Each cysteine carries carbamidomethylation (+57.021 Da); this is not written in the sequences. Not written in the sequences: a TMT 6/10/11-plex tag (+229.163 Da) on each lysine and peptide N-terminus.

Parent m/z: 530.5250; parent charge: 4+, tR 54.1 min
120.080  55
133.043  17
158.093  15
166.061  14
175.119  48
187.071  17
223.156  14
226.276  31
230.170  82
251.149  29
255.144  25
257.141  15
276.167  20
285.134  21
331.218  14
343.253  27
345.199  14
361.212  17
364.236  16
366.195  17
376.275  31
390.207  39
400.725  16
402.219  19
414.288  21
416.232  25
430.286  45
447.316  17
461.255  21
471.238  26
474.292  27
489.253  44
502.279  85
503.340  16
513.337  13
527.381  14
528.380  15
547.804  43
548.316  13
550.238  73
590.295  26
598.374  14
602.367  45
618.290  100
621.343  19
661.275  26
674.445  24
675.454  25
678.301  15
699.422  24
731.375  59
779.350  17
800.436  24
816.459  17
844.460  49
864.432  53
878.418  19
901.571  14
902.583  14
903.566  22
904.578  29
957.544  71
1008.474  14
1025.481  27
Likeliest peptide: DGSELILHFVTQCNTR [firm, 99%]
Molecular formula: C88[13C]4H148N25[15N]O29S
Theoretical neutral mass: 2118.0731 Da
Cleavages seen: 15 of 15
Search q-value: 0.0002
Protein: Ubiquinone biosynthesis protein COQ9, mitochondrial (COQ9, O75208)
Position in protein: 141-156
Stretches of unproven order: none
Annotated peaks: 120.08: immonium F, 133.04: immonium C(cam), 158.09: y1-NH3, 175.12: y1, 223.16: LH-CO internal, 230.17: whole tag, 251.15: LH internal, 257.14: HF-CO internal, 276.17: y2, 285.13: HF internal, 345.20: b1, 364.24: ILH internal, 390.21: y3, 402.22: b2, 461.26: a3, 471.24: b3-H2O, 489.25: b3, 547.80: b8++, 550.24: y4, 590.30: a4, 618.29: b4, 621.34: b9++, 661.28: y5-NH3, 678.30: y5, 731.38: b5, 779.35: y6, 844.46: b6, 878.42: y7, 957.54: b7, 1008.47: y8-NH3, 1025.48: y8

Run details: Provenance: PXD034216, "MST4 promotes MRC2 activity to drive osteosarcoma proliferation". The sample was obtained from Homo sapiens. Recorded for this sample: strain: SaOS-2; material: osteosarcoma cells; tmt mix: MST4 overexpression and empty vector control, three replicates each. The peptides come from proteins digested with trypsin. Recorded with HCD fragmentation (instrument: Orbitrap Fusion).